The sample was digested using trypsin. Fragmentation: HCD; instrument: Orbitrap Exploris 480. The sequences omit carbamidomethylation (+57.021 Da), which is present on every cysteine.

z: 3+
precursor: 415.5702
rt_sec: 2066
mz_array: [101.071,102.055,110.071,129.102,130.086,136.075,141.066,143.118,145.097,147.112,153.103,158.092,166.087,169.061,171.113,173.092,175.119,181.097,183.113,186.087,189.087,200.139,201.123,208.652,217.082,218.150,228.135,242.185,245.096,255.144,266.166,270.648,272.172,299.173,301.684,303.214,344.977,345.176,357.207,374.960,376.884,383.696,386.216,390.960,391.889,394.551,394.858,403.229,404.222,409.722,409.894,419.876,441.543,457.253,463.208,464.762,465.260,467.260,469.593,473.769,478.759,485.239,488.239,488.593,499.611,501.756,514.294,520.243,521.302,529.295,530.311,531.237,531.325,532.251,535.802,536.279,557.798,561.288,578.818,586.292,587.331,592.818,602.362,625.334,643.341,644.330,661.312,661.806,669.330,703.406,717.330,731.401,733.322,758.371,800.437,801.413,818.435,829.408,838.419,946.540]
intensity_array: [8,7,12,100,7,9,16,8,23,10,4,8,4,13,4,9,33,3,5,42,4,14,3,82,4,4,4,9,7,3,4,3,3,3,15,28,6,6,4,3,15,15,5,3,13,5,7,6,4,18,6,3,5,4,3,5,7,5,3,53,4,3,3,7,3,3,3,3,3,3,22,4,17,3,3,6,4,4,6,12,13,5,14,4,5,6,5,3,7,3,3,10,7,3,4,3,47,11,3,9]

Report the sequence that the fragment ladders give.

The neutral mass of the precursor (m/z 415.5702, 3+) is 1243.689 Da.

For the y series, read from the C-terminus and start from water plus a proton (19.018):
y1 175.119: +156.101 = R
y2 303.214: +128.095 = K
y4 531.325: +228.111 = maybe D + L/I, or E + V, or M + P; order not shown
y5 602.362: +71.037 = A
y6 731.401: +129.039 = E
y7 818.435: +87.034 = S
y8 946.540: +128.105 = K
The gap from the last y ion to the whole peptide (MH+) is 298.16, which corresponds to residues left unassigned

Reading the b ions from the N-terminus, with a proton (1.007) as the start:
b2 186.087: +185.080 = maybe A + N, or G + Q; order not shown
b3 299.173: +113.086 = L/I
b5 514.294: +215.121 = maybe K + S; order not shown
b6 643.341: +129.047 = E
b? 829.408: +186.067 = maybe W, or A + D, or E + G; order not shown
MH+ minus water minus the last b ion: 397.28 = residues left unassigned

Across the two ladders, b 829.408 to the complement of y 531.325: 115.03 = D
Across the two ladders, b 829.408 to the complement of y 303.214: 113.08 = L/I

These steps get as far as [gap 185.080]LKSEADLKR, leaving the gaps open. Leu and Ile weigh the same, so both are written L.

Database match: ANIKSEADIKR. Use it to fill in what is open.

Gap 185.080 -> AN (185.080)
The peptide's calculated mass is 1243.688 Da.

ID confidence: very strong
Ions assigned:
E immonium: 102.055
a2: 158.092
b2-NH3: 169.061
y1: 175.119
b2: 186.087
SE-CO internal: 189.087
y3-NH3++: 200.139
y3++: 208.652
SE internal: 217.082
NI internal: 228.135
IK internal: 242.185
y4++: 266.166
b3: 299.173
y5++: 301.684
y2: 303.214
KSE internal: 345.176
y10+++: 391.889
y7++: 409.722
prec-NH3+++: 409.894
y8-H2O++: 464.762
y8-NH3++: 465.260
y8++: 473.769
b5: 514.294
y9-H2O++: 521.302
y9++: 530.311
y4: 531.325
y10-NH3++: 578.818
y10++: 587.331
y5: 602.362
b6-H2O: 625.334
b6: 643.341
y6: 731.401
y7-NH3: 801.413
y7: 818.435
b8: 829.408
y8: 946.540